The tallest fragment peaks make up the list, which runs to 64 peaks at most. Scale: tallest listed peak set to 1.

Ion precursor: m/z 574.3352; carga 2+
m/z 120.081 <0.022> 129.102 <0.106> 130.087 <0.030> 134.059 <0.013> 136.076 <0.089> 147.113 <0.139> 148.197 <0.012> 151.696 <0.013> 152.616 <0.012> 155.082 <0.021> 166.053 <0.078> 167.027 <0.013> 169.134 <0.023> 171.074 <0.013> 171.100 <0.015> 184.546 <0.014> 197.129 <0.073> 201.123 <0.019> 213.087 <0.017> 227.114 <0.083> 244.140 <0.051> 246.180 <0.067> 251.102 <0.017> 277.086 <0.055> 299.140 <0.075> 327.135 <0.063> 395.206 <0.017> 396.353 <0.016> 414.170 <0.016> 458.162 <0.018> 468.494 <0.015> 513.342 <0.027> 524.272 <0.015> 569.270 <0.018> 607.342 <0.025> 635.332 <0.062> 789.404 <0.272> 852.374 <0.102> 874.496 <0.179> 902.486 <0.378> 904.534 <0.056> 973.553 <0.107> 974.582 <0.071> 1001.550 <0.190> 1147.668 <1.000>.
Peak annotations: 147.113 y(1) +K; 246.180 y(2) +V; 513.342 y(5) +PGL; 904.534 y(8) +PFF; 244.140 b(2) +SR; 635.332 b(5) +PFF; 789.404 b(7) +PG; 395.206 b(7)^2; 902.486 b(8) +L; 1001.550 b(9) +V; 129.102 y(1)-18; 130.087 y(1)-17; 227.114 b(2)-17; 874.496 a(8); 1147.668 prec; 120.081 imm(F)
Interpretation: SRPFFPGLVK
Posterior probability: 99%
Modified residues: none | Elemental formula: C56H86N14O12 | Monoisotopic mass: 1146.6550 Da | Precursor mass error: +0.8 ppm | Share of listed intensity explained: 72% | Cleavages seen: 5 of 9 | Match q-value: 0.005 | Neutral mass: 1146.656 Da

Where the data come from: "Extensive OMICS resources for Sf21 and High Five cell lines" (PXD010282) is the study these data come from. Species listed for the study: Spodoptera frugiperda and Trichoplusia ni. Proteolytic enzyme: trypsin. Charge deconvolution was applied to those fragments whose charge was readable.